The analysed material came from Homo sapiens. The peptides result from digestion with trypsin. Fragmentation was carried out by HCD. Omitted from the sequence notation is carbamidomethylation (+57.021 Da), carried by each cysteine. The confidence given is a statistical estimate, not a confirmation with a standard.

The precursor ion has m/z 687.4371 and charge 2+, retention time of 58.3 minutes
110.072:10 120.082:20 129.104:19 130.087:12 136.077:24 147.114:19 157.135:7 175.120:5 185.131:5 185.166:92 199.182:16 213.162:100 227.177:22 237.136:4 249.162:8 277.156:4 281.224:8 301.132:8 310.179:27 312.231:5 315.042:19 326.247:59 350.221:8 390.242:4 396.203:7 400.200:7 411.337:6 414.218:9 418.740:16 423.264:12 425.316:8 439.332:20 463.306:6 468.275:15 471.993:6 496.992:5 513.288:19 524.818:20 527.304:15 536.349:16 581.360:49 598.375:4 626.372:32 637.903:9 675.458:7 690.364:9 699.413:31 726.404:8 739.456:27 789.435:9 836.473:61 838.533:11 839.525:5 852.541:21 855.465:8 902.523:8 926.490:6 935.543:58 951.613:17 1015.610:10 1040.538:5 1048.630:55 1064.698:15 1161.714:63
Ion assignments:
  110.07 H immonium
  129.10 y1-H2O+
  130.09 y1-NH3+
  136.08 Y immonium
  147.11 y1+
  185.17 a2+
  199.18 int(II-CO)
  213.16 b2+
  227.18 int(II)
  237.14 int(VH)
  249.16 int(YL-CO)
  277.16 int(YL)
  301.13 int(HY)
  310.18 y2+
  326.25 b3+
  350.22 int(LVH)
  390.24 int(YLL)
  400.20 int(VHY)
  411.34 a4+
  414.22 int(HYL)
  418.74 y6++
  423.26 y3+
  439.33 b4+
  463.31 int(ILVH)
  468.28 y7++
  513.29 int(LVHY)
  524.82 y8++
  527.30 int(HYLL)
  536.35 y4+
  581.36 y9++
  637.90 y10++
  675.46 b6+
  699.41 y5+
  836.47 y6+
  838.53 b7+
  935.54 y7+
  951.61 b8+
  1048.63 y8+
  1064.70 b9+
  1161.71 y9+
Interpretation: VIILVHYLLYK [very high, 99%]
Chemical formula: C70H112N14O14
Theoretical neutral mass: 1372.8482 Da
Error: +8.3 ppm
Matched intensity: 80%
Protein's organism: Homo sapiens
Observed mass: 1372.860 Da
Residues the ladder does not order: none